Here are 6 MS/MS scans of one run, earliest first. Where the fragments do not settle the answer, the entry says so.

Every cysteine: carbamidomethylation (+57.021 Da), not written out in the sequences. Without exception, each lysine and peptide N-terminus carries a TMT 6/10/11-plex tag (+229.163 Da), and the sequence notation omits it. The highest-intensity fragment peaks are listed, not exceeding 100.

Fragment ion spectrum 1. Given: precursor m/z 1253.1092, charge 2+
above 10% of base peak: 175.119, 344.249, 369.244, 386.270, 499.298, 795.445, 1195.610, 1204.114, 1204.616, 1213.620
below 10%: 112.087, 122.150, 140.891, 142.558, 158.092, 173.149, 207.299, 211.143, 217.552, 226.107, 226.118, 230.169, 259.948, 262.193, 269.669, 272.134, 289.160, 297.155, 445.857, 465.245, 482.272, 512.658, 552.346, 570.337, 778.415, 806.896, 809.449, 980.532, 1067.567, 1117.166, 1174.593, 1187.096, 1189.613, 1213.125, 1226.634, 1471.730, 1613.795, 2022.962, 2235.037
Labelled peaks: 175.119 is y1+; 289.160 is y2+; 499.298 is y4+; 570.337 is y5+; 795.445 is y7+; 980.532 is y9+; 1067.567 is y10+; 386.270 is b1+; 158.092 is y1-NH3+; 272.134 is y2-NH3+; 482.272 is y4-NH3+; 778.415 is y7-NH3+; 552.346 is b3-H3PO4+; 809.449 is b5-H3PO4+; 806.896 is b14-H3PO4++; 1204.114 is parent-H3PO4++; 297.155 is PQA internal; 112.087 is immonium R-NH3; 230.169 is whole tag
Putative peptide: RPS[Phospho]QEQSASASSGQPQAPLNR
ID confidence: 85%

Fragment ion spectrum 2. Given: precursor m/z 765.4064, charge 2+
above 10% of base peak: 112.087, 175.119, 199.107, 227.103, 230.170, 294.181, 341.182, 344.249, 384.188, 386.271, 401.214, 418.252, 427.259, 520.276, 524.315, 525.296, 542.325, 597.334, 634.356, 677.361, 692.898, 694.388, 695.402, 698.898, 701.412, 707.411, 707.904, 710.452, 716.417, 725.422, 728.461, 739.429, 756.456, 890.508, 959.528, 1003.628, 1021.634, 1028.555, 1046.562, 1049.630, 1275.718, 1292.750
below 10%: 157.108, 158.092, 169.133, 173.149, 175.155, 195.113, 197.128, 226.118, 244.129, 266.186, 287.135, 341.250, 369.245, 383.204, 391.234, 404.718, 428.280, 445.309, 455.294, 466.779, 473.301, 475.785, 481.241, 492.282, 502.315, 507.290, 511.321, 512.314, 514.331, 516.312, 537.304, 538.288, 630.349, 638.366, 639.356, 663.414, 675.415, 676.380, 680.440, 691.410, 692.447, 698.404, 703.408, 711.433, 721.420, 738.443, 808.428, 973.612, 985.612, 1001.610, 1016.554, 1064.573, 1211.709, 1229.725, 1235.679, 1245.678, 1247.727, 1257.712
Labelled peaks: 175.119 is y1+; 401.214 is y3+; 597.334 is y5+; 694.388 is y6+; 890.508 is y8+; 386.271 is b1+; 473.301 is b2+; 157.108 is y1-H2O+; 158.092 is y1-NH3+; 287.135 is y2-NH3+; 383.204 is y3-H2O+; 384.188 is y3-NH3+; 676.380 is y6-H2O+; 677.361 is y6-NH3+; 959.528 is y9-H3PO4+; 1046.562 is y10-H3PO4+; 455.294 is b2-H2O+; 542.325 is b3-H3PO4+; 738.443 is b5-H3PO4+; 418.252 is b6-H3PO4++; 466.779 is b7-H3PO4++; 516.312 is b8-H3PO4++; 1257.712 is b10-H3PO4+; 445.309 is a2+; 716.417 is parent-H3PO4++; 169.133 is PV-CO internal; 195.113 is PP internal; 197.128 is PV internal; 199.107 is PE-CO internal; 227.103 is PE internal; 294.181 is PVP internal; 391.234 is PVPP internal; 520.276 is PPVPE internal; 112.087 is immonium R-NH3; 230.170 is whole tag
Putative peptide: RSS[Phospho]PVPPVPER
ID confidence: 98%

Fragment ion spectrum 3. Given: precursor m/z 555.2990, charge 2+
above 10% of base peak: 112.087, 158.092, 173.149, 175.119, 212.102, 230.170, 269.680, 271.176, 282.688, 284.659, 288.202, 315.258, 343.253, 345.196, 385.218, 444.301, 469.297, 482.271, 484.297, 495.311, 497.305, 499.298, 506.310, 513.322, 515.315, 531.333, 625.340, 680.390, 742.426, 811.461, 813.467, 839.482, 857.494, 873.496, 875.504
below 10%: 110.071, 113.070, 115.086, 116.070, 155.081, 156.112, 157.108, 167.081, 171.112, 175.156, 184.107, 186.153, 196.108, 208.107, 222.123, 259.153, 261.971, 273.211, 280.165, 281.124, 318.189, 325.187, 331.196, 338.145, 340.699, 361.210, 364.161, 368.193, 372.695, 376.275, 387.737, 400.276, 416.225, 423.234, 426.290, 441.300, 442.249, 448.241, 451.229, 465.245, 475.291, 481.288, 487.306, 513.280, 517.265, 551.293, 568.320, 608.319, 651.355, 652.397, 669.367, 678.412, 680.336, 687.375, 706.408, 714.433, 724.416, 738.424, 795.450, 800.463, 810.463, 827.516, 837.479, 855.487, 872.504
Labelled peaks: 175.119 is y1+; 288.202 is y2+; 499.298 is y4+; 343.253 is b1+; 444.301 is b2+; 157.108 is y1-H2O+; 158.092 is y1-NH3+; 271.176 is y2-NH3+; 385.218 is y3-NH3+; 481.288 is y4-H2O+; 482.271 is y4-NH3+; 568.320 is y5-H3PO4+; 669.367 is y6-H3PO4+; 426.290 is b2-H2O+; 513.322 is b3-H3PO4+; 724.416 is b5-H3PO4+; 315.258 is a1+; 506.310 is parent-H3PO4++; 325.187 is PNI internal; 112.087 is immonium R-NH3; 230.170 is whole tag
Putative peptide: ITS[Phospho]PNIR
ID confidence: 99%

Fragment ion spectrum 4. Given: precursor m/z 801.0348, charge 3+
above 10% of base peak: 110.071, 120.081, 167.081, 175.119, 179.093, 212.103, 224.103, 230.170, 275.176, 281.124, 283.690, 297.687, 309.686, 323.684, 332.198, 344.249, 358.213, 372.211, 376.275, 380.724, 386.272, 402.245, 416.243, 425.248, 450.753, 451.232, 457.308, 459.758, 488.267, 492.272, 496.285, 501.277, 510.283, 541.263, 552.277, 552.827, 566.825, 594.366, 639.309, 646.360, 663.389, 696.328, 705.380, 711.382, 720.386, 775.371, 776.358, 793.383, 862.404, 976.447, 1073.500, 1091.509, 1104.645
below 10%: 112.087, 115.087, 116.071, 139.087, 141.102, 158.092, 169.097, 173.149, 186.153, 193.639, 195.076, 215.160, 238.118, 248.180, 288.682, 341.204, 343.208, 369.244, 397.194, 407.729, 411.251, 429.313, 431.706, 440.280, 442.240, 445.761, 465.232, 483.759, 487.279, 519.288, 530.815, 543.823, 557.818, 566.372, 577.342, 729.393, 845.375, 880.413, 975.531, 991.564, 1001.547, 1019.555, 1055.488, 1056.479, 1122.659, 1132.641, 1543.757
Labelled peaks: 175.119 is y1+; 451.232 is y3+; 552.277 is y4+; 639.309 is y5+; 696.328 is y6+; 793.383 is y7+; 397.194 is y7++; 386.272 is b1+; 193.639 is b1++; 457.308 is b2+; 594.366 is b3+; 297.687 is b3++; 465.232 is b6++; 158.092 is y1-NH3+; 775.371 is y7-H2O+; 776.358 is y7-NH3+; 862.404 is y8-H3PO4+; 431.706 is y8-H3PO4++; 976.447 is y9-H3PO4+; 1073.500 is y10-H3PO4+; 440.280 is b2-NH3+; 577.342 is b3-NH3+; 288.682 is b3-H2O++; 663.389 is b4-H3PO4+; 332.198 is b4-H3PO4++; 380.724 is b5-H3PO4++; 416.243 is b6-H3PO4++; 459.758 is b7-H3PO4++; 1019.555 is b8-H3PO4+; 510.283 is b8-H3PO4++; 1132.641 is b9-H3PO4+; 566.825 is b9-H3PO4++; 429.313 is a2+; 566.372 is a3+; 141.102 is PA-CO internal; 169.097 is PA internal; 212.103 is PN internal; 110.071 is immonium H; 112.087 is immonium R-NH3; 120.081 is immonium F; 230.170 is whole tag
Putative peptide: RAHS[Phospho]PASTLPNS[Phospho]PGSTFER
ID confidence: 99%

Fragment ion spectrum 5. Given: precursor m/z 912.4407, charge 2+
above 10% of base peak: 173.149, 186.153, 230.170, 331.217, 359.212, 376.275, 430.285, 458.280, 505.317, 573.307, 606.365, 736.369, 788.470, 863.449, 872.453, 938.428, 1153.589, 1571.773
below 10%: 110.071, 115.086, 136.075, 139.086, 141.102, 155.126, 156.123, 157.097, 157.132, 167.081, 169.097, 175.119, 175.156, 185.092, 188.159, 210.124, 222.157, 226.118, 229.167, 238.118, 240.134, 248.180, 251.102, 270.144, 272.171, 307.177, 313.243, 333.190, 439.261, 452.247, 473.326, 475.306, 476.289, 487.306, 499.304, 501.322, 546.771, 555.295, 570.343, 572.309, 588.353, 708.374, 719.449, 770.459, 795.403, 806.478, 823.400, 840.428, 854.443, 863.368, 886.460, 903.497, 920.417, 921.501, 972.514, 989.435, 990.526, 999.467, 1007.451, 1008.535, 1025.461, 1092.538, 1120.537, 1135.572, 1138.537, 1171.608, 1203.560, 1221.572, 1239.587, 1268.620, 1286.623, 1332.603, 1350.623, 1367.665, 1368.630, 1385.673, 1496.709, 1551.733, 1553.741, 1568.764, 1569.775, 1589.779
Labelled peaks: 376.275 is y1+; 505.317 is y2+; 606.365 is y3+; 719.449 is y4+; 359.212 is b1+; 458.280 is b2+; 573.307 is b3+; 736.369 is b4+; 823.400 is b5+; 938.428 is b6+; 487.306 is y2-H2O+; 588.353 is y3-H2O+; 788.470 is y5-H3PO4+; 903.497 is y6-H3PO4+; 452.247 is y6-H3PO4++; 990.526 is y7-H3PO4+; 1153.589 is y8-H3PO4+; 1268.620 is y9-H3PO4+; 555.295 is b3-H2O+; 920.417 is b6-H2O+; 1007.451 is b7-H3PO4+; 1120.537 is b8-H3PO4+; 1221.572 is b9-H3PO4+; 1350.623 is b10-H3PO4+; 331.217 is a1+; 430.285 is a2+; 708.374 is a4+; 795.403 is a5+; 863.449 is parent-H3PO4++; 251.102 is YS internal; 136.075 is immonium Y; 230.170 is whole tag
Putative peptide: EVDYSDS[Phospho]LTEK
ID confidence: 98%

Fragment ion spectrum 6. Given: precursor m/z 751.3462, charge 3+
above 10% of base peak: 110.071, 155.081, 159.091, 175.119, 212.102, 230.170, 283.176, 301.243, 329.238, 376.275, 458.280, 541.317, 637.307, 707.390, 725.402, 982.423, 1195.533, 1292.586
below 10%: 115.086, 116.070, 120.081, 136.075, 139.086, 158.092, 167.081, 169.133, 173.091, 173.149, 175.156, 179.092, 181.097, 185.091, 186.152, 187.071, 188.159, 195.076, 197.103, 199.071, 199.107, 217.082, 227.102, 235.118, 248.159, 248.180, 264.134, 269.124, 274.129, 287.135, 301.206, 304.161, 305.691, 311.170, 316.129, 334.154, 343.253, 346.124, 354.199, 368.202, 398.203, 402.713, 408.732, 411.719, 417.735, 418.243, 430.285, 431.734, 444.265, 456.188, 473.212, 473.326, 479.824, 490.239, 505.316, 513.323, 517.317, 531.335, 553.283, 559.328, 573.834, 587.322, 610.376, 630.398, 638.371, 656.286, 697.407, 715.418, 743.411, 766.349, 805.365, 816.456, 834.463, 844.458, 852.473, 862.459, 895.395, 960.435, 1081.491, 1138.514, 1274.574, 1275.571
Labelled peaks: 175.119 is y1+; 304.161 is y2+; 490.239 is y3+; 637.307 is y4+; 766.349 is y5+; 895.395 is y6+; 982.423 is y7+; 1081.491 is y8+; 1138.514 is y9+; 1195.533 is y10+; 1292.586 is y11+; 329.238 is b1+; 458.280 is b2+; 960.435 is b6+; 158.092 is y1-NH3+; 287.135 is y2-NH3+; 473.212 is y3-NH3+; 1274.574 is y11-H2O+; 1275.571 is y11-NH3+; 541.317 is b3-H3PO4+; 638.371 is b4-H3PO4+; 725.402 is b5-H3PO4+; 805.365 is b5-H2O+; 862.459 is b6-H3PO4+; 431.734 is b6-H3PO4++; 301.243 is a1+; 430.285 is a2+; 155.081 is PG internal; 167.081 is PS-H2O internal; 185.091 is PS internal; 199.071 is SE-H2O internal; 212.102 is PGG internal; 217.082 is SE internal; 235.118 is HP internal; 311.170 is PGGV internal; 316.129 is WE internal; 334.154 is FW internal; 346.124 is SEE internal; 398.203 is PGGVS internal; 110.071 is immonium H; 120.081 is immonium F; 159.091 is immonium W; 230.170 is whole tag
Putative peptide: VET[Phospho]PSHPGGVSEEFWER
ID confidence: 80%
Runners-up: VETPS[Phospho]HPGGVSEEFWER, 20%
These differ only in where the modification sits.

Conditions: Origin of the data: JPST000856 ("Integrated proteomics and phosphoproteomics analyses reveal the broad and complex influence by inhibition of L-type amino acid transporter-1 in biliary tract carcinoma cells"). Derived from Homo sapiens. Conditions of this sample: strain: HuCCT1; material: biliary tract cancer cells; extract: IMAC phosphopeptide enrichment. Enzyme used for proteolysis: trypsin. For these measurements the instrument was Q Exactive.